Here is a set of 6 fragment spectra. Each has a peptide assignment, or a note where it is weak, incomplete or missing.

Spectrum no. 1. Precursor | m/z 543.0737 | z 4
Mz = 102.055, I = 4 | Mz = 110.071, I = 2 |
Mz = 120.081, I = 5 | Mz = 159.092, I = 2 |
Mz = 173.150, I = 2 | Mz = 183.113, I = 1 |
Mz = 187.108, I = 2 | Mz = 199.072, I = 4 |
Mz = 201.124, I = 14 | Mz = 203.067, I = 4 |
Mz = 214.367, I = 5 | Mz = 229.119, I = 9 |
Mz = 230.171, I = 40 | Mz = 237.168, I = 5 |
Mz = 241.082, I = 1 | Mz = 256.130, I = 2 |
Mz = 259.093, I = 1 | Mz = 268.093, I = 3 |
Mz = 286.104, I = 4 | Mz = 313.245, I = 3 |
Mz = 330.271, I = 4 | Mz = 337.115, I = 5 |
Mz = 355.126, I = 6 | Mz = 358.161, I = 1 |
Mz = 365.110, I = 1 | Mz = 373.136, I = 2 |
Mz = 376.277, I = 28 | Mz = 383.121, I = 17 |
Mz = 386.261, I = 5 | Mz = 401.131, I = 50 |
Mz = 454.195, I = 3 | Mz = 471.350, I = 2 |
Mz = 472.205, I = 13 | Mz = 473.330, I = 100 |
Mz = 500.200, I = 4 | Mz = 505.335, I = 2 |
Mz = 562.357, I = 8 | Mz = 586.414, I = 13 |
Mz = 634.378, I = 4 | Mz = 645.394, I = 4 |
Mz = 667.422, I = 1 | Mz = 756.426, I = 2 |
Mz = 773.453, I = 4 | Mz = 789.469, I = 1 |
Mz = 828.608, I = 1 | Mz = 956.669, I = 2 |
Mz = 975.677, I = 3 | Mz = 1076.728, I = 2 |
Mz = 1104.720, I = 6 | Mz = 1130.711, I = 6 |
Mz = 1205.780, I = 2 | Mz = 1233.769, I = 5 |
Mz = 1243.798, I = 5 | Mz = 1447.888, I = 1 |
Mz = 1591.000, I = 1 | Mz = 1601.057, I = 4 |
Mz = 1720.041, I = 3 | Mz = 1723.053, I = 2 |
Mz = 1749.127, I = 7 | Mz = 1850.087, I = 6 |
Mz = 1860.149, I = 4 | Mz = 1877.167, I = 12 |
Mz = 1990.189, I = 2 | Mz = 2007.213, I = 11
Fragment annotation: y1 +K[+229.1629] 376.277 | y2 +W 562.357 | b2 +VE 229.119 | b3 +E 358.161 | y3-CH4SO 645.394 | y4-CH4SO 773.453 | y5-CH4SO 1130.711 | y6-CH4SO 1243.798 | y7-CH4SO 1601.057 | y9-CH4SO 1877.167 | a2 201.124 | imm. E 102.055 | imm. F 120.081 | imm. W 159.092 | cleaved tag 230.171
Top hit: VEEFK[+229.1629]LK[+229.1629]QM[+15.9949]WK[+229.1629], 30%

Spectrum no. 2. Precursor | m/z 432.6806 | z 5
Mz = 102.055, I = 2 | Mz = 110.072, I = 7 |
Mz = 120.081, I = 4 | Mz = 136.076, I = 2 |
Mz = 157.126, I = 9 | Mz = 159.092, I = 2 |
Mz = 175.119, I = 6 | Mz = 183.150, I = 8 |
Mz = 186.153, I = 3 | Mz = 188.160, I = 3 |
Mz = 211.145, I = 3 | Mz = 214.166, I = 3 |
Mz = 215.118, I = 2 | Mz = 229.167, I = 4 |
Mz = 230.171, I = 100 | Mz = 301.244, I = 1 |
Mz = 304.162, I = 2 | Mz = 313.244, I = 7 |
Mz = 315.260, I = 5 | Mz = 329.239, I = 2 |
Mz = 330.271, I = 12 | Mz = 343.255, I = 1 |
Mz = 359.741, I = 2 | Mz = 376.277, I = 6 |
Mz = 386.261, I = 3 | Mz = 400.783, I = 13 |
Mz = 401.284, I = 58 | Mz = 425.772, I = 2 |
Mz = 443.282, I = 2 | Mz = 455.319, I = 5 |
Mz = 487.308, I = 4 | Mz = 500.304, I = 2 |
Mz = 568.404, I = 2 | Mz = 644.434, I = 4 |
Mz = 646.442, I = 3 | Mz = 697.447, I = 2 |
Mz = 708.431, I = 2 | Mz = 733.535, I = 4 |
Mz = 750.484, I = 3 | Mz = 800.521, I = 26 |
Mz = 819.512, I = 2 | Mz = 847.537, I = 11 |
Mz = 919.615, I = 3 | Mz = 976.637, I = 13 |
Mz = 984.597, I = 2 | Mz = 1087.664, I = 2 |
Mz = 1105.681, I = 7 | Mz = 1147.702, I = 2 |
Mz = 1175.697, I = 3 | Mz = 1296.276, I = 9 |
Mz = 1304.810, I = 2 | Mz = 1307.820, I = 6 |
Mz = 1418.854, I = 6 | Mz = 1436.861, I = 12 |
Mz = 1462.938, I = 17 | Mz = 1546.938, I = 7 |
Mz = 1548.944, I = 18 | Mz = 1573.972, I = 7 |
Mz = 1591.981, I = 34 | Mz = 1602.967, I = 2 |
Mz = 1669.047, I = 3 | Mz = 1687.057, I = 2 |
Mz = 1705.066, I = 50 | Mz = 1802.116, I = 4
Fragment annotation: y1 +K[+229.1629] 376.277 | y2 +K[+229.1629] 733.535 | y3 +W 919.615 | y4 +G 976.637 | y5 +E 1105.681 | y6 +K[+229.1629] 1462.938 | y7 +E 1591.981 | y8 +L 1705.066 | y9 +P 1802.116 | b2 +K[+229.1629]P 455.319 | b3 +L 568.404 | b4 +E 697.447 | y5-H2O 1087.664 | y7-H2O 1573.972 | y8-H2O 1687.057 | a1 330.271 | imm. E 102.055 | imm. W 159.092 | cleaved tag 230.171
Top hit: K[+229.1629]PLEK[+229.1629]EGWK[+229.1629]K[+229.1629], 50% or [+229.1629]-KPLEK[+229.1629]EGWK[+229.1629]K[+229.1629], 45%
Positional isomers that this scan does not fully resolve.
Protein: Catenin delta-1 (CTNND1, O60716)

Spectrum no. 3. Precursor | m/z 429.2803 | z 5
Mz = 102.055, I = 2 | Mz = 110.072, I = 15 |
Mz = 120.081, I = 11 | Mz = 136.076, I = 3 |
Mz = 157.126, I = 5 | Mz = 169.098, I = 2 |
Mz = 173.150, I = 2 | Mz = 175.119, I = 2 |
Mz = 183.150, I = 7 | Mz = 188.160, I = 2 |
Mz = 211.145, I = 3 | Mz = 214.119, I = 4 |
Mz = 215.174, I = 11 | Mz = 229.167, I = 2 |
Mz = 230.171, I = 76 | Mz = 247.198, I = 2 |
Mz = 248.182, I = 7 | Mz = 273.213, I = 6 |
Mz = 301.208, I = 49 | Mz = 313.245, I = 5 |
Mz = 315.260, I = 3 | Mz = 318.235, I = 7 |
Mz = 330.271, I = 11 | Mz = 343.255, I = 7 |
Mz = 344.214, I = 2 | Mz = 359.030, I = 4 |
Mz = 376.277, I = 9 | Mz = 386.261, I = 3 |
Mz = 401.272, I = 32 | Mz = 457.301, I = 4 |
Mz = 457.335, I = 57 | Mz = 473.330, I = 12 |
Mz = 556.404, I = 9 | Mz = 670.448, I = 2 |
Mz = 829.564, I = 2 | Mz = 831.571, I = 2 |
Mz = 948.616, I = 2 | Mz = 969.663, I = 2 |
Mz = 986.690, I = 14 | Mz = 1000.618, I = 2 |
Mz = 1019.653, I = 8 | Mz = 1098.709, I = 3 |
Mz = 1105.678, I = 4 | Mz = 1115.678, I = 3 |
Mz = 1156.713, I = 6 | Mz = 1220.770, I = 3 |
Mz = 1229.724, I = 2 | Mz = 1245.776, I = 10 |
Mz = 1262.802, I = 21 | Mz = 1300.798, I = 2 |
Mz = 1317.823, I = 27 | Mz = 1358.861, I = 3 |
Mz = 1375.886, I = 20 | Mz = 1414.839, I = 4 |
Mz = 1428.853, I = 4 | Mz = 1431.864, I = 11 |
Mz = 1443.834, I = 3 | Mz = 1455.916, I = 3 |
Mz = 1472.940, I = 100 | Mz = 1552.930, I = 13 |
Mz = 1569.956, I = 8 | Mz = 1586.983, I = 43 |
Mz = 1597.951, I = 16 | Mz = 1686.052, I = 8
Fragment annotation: y1 +K[+229.1629] 376.277 | y2 +P 473.330 | y4 +K[+229.1629]R 986.690 | y6 +FE 1262.802 | y7 +L 1375.886 | y8 +P 1472.940 | y9 +N 1586.983 | y10 +V 1686.052 | b2 +[+229.1629]-KV 457.335 | b3 +V 556.404 | b4 +N 670.448 | y4-NH3 969.663 | y5-NH3 1098.709 | y6-NH3 1245.776 | y7-NH3 1358.861 | y8-NH3 1455.916 | y9-NH3 1569.956 | a1 330.271 | internal PL-CO 183.150 | internal PL 211.145 | internal VN 214.119 | internal PLFEK[+229.1629]R 1000.618 | imm. E 102.055 | imm. F 120.081 | cleaved tag 230.171
Top hit: [+229.1629]-KVVNPLFEK[+229.1629]RPK[+229.1629], 90% or K[+229.1629]VVNPLFEK[+229.1629]RPK[+229.1629], 5%
Positional isomers that this scan does not fully resolve.
PTMs: a TMT 6/10/11-plex tag on the N-terminus, a TMT 6/10/11-plex tag on K9 and a TMT 6/10/11-plex tag on K12
Protein: Large ribosomal subunit protein eL8 (RPL7A, P62424)

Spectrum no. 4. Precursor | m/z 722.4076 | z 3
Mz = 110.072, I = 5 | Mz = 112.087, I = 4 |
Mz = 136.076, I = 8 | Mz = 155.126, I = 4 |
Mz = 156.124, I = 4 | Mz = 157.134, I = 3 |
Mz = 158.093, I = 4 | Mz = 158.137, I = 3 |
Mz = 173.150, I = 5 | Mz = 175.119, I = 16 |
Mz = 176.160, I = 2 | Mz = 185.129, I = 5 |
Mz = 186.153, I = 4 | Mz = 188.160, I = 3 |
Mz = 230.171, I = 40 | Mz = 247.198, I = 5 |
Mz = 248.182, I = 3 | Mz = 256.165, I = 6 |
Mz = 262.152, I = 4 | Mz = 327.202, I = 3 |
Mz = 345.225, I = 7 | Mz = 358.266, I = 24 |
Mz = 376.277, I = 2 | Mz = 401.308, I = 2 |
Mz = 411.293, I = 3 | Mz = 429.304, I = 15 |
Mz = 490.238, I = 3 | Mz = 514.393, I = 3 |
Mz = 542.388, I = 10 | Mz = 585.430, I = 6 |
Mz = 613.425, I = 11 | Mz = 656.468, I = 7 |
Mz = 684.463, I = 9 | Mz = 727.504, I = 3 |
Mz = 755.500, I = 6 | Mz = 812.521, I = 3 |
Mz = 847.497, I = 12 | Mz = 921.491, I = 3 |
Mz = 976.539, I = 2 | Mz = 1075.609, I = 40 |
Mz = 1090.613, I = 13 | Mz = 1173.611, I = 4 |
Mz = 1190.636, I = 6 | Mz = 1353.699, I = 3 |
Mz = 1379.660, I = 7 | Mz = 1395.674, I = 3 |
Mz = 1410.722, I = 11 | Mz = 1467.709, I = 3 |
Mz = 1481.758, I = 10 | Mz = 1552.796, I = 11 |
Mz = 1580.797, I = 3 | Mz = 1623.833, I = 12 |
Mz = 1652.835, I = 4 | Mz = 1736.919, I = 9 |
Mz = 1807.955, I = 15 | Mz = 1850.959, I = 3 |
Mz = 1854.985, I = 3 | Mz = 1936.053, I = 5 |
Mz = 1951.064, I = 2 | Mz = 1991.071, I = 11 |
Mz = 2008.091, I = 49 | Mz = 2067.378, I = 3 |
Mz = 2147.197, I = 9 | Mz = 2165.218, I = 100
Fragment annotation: y1 +R 175.119 | y2 +S 262.152 | y4 +NN 490.238 | y5 +K[+229.1629] 847.497 | y6 +E 976.539 | y7 +V 1075.609 | y8 +D 1190.636 | y9 +Y 1353.699 | y10 +G 1410.722 | y11 +A 1481.758 | y12 +A 1552.796 | y13 +A 1623.833 | y14 +L 1736.919 | y15 +A 1807.955 | b1 +[+229.1629]-K 358.266 | b2 +A 429.304 | b3 +L 542.388 | b4 +A 613.425 | b5 +A 684.463 | b6 +A 755.500 | b7 +G 812.521 | b9 +YD 1090.613 | y1-NH3 158.093 | y8-NH3 1173.611 | b2-H2O 411.293 | a2 401.308 | a3 514.393 | a4 585.430 | a5 656.468 | a6 727.504 | precursor 2165.218 | internal AL-CO 157.134 | internal AL 185.129 | internal ALA 256.165 | internal ALAA 327.202 | imm. R-NH3 112.087 | imm. Y 136.076 | cleaved tag 230.171
Top hit: [+229.1629]-KALAAAGYDVEK[+229.1629]NNSR, 95%
PTMs: a TMT 6/10/11-plex tag on the N-terminus and a TMT 6/10/11-plex tag on K12

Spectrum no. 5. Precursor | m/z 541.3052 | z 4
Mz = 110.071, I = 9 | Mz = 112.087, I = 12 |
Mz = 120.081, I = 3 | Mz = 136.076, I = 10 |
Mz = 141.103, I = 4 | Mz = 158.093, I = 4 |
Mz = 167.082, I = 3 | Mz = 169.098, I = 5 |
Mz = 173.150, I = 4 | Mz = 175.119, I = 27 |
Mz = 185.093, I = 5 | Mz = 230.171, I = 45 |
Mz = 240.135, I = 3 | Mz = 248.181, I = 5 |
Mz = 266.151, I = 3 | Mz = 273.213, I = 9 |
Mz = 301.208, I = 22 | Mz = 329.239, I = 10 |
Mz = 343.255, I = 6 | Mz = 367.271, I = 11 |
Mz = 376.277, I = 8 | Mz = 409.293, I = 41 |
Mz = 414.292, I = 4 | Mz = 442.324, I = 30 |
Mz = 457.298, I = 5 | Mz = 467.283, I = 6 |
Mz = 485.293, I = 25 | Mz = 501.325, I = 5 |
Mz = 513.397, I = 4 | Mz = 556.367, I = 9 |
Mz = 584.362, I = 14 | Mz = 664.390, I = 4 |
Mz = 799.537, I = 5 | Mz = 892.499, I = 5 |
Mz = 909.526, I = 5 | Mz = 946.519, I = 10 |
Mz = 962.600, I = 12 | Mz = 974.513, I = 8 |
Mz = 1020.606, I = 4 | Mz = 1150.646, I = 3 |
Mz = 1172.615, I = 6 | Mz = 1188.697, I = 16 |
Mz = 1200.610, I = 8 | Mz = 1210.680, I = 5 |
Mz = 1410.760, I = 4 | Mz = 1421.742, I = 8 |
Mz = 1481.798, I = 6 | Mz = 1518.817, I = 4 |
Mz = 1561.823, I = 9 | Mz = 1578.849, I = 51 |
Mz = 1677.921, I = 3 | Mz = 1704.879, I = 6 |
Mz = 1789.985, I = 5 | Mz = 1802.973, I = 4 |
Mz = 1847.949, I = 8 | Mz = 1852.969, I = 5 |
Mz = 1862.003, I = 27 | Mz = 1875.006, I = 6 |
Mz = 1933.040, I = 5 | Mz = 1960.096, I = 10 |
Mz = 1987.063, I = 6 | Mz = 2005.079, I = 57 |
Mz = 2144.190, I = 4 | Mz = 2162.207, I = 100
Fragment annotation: y1 +R 175.119 | y5 799.537 | y6 +Y 962.600 | y8 +PE 1188.697 | y10 +AE[+21.9819] 1410.760 | y11 +A 1481.798 | y12 +P 1578.849 | y13 +V 1677.921 | y15 +PS 1862.003 | b1 +[+229.1629]-A 301.208 | b3 +PS 485.293 | b4 +V 584.362 | b8 974.513 | b10 +PE 1200.610 | b14 1875.006 | y1-NH3 158.093 | y12-NH3 1561.823 | b3-H2O 467.283 | a1 273.213 | a3 457.298 | a4 556.367 | a8 946.519 | a10 1172.615 | precursor 2162.207 | internal PAA 240.135 | imm. R-NH3 112.087 | imm. Y 136.076 | cleaved tag 230.171
Top hit: [+229.1629]-APSVPAAEPEYPK[+229.1629]GIR, carrying a sodium ion in place of a proton (+21.982 Da) at an undetermined site, 90%
Protein: Adenylate kinase 2, mitochondrial (AK2, P54819)

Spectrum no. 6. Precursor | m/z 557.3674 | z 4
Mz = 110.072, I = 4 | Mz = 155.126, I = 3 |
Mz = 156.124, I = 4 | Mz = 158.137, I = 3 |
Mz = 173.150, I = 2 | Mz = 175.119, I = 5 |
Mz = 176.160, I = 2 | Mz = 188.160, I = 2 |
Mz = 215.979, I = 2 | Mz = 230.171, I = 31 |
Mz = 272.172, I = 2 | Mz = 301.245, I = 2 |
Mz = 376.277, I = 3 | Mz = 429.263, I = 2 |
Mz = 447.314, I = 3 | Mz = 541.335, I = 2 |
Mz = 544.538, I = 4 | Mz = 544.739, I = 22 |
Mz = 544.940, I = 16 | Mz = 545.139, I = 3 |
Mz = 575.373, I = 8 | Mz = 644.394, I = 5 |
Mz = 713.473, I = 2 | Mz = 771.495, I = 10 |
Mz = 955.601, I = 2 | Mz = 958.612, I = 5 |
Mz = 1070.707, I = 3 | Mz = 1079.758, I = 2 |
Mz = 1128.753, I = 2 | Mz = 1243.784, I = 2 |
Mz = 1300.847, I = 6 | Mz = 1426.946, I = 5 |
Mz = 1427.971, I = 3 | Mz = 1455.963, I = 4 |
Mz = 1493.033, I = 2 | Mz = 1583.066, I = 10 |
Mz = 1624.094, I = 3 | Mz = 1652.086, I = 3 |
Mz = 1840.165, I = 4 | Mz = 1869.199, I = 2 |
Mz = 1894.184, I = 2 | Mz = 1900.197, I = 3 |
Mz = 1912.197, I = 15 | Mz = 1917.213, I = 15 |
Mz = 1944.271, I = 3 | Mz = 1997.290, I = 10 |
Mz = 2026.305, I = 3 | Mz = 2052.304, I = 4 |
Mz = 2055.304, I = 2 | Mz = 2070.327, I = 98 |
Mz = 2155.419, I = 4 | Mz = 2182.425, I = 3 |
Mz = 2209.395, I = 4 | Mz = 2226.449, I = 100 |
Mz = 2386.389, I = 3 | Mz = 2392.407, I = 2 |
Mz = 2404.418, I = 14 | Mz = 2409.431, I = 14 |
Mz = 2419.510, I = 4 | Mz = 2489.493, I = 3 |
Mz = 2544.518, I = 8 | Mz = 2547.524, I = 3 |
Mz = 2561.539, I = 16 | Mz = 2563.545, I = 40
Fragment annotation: y1 +K[+229.1629] 376.277 | y2 +A 447.314 | y4 +GA 575.373 | y6 +PV 771.495 | y7 +K[+229.1629] 1128.753 | y9 +PK[+229.1629] 1583.066 | y13 2155.419 | b5 644.394 | b8 +PK[+229.1629]K[+229.1629] 1455.963 | b10 +PV 1652.086 | a8 1427.971 | a10 1624.094 | precursor 2226.449 | cleaved tag 230.171
Top hit: AGGTK[+229.1629]PK[+229.1629]K[+229.1629]PVGAAK[+229.1629], 90%
PTMs: a TMT 6/10/11-plex tag on K5, a TMT 6/10/11-plex tag on K7, a TMT 6/10/11-plex tag on K8 and a TMT 6/10/11-plex tag on K14
Protein: Histone H1.2 (H1-2, P16403)

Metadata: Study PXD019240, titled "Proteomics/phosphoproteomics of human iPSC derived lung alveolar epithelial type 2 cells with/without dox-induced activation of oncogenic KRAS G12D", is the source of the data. The sample was taken from Homo sapiens. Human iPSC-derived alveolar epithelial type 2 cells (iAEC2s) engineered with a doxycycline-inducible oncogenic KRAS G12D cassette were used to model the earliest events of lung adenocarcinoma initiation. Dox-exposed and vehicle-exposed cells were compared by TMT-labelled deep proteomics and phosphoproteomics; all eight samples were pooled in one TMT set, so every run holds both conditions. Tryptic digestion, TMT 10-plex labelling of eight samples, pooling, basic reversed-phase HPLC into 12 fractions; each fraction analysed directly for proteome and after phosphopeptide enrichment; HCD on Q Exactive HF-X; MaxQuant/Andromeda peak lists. Cleavage enzyme: trypsin. Source instrument: Q Exactive HF-X. Fragment peaks have been charge-reduced to 1+ wherever their charge could be determined.